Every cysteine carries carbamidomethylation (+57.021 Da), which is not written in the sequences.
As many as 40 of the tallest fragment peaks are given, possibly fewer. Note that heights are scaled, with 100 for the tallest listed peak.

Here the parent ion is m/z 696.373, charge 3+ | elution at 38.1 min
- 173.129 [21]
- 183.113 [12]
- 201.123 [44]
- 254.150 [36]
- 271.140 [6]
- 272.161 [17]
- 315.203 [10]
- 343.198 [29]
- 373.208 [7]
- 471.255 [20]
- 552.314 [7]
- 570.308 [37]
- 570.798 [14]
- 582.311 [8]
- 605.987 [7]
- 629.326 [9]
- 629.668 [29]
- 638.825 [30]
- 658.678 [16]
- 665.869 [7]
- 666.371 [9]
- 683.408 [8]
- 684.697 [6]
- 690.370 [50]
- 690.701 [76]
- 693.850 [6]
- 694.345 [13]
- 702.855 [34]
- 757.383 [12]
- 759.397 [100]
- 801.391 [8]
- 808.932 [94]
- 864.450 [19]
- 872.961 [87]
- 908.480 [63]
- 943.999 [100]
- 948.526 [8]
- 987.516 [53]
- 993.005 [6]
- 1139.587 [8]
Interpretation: LSAAQVLQHPWVQGQAPEK
Reliability: 99%
Modifications: none | Explained intensity: 93% | Cleavages seen: 12 of 18 | Observed mass: 2086.097 Da | Stretches of unproven order: P10-V12, G14-A16, P17-K19
Fragment ions:
- a2, 173.129
- b2-H2O, 183.113
- b2, 201.123
- b3-H2O, 254.150
- internal AAQ, 271.140
- b3, 272.161
- a4, 315.203
- b4, 343.198
- y3, 373.208
- b5, 471.255
- b6-H2O, 552.314
- y16+++, 605.987
- y6, 629.326
- y17+++, 629.668
- y11++, 638.825
- y18+++, 658.678
- b12++, 665.869
- b12++ isotope, 666.371
- b7, 683.408
- prec-H2O+++, 690.370
- prec-NH3+++, 690.701
- y12-H2O++, 693.850
- y12-NH3++, 694.345
- y12++, 702.855
- y7, 757.383
- y13++, 759.397
- y14++, 808.932
- y15-NH3++, 864.450
- y15++, 872.961
- y16++, 908.480
- y17++, 943.999
- b9, 948.526
- y18++, 987.516
- y10, 1139.587

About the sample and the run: Sample details: run type: standard. Acquired with HCD fragmentation. The sample consists of synthetic peptides.